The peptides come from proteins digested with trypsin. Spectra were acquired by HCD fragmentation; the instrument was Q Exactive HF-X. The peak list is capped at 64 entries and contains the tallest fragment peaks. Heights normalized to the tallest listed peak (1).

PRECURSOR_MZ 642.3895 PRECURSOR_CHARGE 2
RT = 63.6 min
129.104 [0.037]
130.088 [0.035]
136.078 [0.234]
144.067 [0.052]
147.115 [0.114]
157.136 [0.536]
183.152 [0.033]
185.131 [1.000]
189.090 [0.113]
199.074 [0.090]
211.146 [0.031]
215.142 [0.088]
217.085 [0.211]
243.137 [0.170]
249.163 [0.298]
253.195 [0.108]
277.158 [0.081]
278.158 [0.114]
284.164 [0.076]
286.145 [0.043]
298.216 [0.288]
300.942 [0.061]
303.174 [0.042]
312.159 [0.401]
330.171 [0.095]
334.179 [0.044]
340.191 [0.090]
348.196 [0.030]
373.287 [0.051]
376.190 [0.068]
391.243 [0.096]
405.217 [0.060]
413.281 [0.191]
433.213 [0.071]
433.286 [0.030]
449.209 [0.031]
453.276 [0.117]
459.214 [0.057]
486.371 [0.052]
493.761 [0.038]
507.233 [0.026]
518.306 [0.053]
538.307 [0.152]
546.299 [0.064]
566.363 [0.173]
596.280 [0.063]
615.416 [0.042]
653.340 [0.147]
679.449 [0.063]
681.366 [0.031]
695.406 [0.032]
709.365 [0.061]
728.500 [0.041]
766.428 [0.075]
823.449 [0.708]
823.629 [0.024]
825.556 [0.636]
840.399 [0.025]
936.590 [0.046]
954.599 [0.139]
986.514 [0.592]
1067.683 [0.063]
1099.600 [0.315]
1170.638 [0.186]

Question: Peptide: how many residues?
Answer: Residues: 11.

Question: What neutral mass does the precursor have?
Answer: The value is 1282.764 Da, the product of (m/z − 1.00728) and 2.

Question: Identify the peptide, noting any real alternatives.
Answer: DTLEPIELLIK, 90%

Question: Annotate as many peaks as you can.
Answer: 129.104 y1-H2O | 130.088 y1-NH3 | 147.115 y1 | 189.090 a2 | 199.074 b2-H2O | 217.085 b2 | 312.159 b3-H2O | 330.171 b3 | 340.191 int LEP | 373.287 y3 | 413.281 y7 2+ | 453.276 int LEPI | 459.214 b4 | 486.371 y4 | 566.363 int PIELL | 615.416 y5 | 679.449 int PIELLI | 728.500 y6 | 825.556 y7 | 936.590 y8-H2O | 954.599 y8 | 1067.683 y9
Probably co-isolated: IALYGIDFLMK [z=2] - 185.131 b2 | 278.158 y2 | 298.216 b3 | 391.243 y3 | 518.306 b5 | 653.340 y5 | 766.428 y6 | 823.449 y7 | 986.514 y8 | 1099.600 y9 | 1170.638 y10